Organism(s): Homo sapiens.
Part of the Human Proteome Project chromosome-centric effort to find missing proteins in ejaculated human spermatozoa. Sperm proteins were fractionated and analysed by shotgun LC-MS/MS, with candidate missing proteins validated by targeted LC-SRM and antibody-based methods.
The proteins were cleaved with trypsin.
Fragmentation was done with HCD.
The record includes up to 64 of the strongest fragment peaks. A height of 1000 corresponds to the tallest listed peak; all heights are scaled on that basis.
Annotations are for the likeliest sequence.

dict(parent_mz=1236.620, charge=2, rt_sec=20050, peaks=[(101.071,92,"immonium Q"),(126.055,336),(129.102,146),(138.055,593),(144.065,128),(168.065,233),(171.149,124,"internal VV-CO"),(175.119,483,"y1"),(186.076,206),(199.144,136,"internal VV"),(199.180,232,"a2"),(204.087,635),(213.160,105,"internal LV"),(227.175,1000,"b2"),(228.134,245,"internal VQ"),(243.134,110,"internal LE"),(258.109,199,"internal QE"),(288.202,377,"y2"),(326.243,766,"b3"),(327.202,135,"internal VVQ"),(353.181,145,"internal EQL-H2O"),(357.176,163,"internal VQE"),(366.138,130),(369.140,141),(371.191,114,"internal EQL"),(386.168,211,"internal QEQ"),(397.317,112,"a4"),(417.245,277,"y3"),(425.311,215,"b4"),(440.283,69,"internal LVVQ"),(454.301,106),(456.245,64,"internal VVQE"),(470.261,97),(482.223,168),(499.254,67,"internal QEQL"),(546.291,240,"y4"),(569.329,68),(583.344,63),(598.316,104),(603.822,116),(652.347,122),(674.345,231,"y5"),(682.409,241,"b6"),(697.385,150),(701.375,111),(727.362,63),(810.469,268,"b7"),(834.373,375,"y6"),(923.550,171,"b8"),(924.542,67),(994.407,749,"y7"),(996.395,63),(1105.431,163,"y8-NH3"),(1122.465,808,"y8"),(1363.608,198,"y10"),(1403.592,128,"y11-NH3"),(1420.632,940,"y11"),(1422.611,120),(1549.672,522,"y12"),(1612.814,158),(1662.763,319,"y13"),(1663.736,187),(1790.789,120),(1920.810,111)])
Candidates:
#1 LLVVQEQLEGQLQC[Carbamidomethyl]C[Carbamidomethyl]QEELR | 99%
Modifications: carbamidomethylation on C14 and carbamidomethylation on C15
Elemental formula: C103H174N30O36S2
Calculated monoisotopic mass: 2471.2148 Da
Bonds covered: 16 of 19
Protein match: Coiled-coil domain-containing protein 136 (CCDC136, Q96JN2)
Residues: 946-965
Taxon: Homo sapiens
Residues the ladder does not order: Q5-E6, Q11-L12